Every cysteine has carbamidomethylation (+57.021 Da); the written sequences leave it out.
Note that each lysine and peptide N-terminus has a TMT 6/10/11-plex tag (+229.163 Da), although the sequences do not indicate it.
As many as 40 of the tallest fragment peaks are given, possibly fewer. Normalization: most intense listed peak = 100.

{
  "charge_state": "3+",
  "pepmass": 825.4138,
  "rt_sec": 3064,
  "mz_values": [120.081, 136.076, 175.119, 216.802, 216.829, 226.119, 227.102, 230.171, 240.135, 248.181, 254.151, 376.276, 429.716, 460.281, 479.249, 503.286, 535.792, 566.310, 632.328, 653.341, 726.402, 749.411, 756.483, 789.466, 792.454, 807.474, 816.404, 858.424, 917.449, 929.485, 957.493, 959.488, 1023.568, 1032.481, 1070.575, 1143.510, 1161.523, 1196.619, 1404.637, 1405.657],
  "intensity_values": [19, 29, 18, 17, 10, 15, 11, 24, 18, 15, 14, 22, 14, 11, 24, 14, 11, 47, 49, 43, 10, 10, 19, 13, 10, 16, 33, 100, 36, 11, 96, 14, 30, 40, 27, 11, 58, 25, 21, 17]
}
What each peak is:
120.08 → imm(F)
136.08 → imm(Y)
175.12 → y1
227.10 → internal-EP
230.17 → tag ion
503.29 → b2
566.31 → y4
632.33 → b3
653.34 → y5
816.40 → y6
858.42 → b5
917.45 → y7
957.49 → b6
1032.48 → y8
1070.58 → b7
1143.51 → y9-18
1161.52 → y9
1196.62 → b9-18
1404.64 → y12
Candidates, best first: {"LCEPEVLGSVEDTYSPFFR": "99%"}
Modifications: only the fixed ones; Mass error: +6.4 ppm; Intensity explained: 69%; Backbone bonds with an ion: 12 of 18; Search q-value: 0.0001; Organism: Rattus norvegicus; Precursor neutral mass: 2473.220 Da; Stretches of unproven order: L1-C2, P4-E5, G8-V10, P16-F18

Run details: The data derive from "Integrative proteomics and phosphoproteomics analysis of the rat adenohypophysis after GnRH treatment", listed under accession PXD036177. Species sampled: Rattus norvegicus. Sample conditions: material: adenohypophysis; multiplexed conditions: negative control and GnRH (gonadorelin) treated. Protease used: trypsin. The fragmentation method was HCD, and the measurements were made on Q Exactive HF.